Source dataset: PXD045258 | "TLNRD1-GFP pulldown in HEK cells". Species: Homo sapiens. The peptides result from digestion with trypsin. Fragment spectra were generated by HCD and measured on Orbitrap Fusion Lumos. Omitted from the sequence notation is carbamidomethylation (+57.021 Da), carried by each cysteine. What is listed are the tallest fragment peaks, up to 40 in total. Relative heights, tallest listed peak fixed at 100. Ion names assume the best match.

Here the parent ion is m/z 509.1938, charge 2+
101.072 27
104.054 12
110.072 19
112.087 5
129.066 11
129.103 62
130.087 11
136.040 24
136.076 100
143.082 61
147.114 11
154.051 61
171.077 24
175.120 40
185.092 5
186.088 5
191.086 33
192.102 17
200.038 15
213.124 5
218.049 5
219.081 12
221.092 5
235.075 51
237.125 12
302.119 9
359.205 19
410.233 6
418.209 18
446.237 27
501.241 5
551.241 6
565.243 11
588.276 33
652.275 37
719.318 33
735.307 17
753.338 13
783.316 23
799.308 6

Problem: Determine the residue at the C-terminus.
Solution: Arginine (R)

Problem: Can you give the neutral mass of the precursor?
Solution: 1016.373 Da, from (m/z − 1.00728) × 2.

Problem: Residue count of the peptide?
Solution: Number of residues: 9.

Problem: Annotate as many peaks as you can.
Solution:
y1 175.120
y4 418.209
y5 565.243
y6 652.275
y7 783.316
b2 235.075
y5-CH4SO 501.241
y6-CH4SO 588.276
y7-CH4SO 719.318
b2-CH4SO 171.077
b3-CH4SO 302.119
imm. M 104.054
imm. R-NH3 112.087

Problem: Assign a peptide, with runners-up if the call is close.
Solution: SM(ox)MSM(ox)GADR
How sure: 95%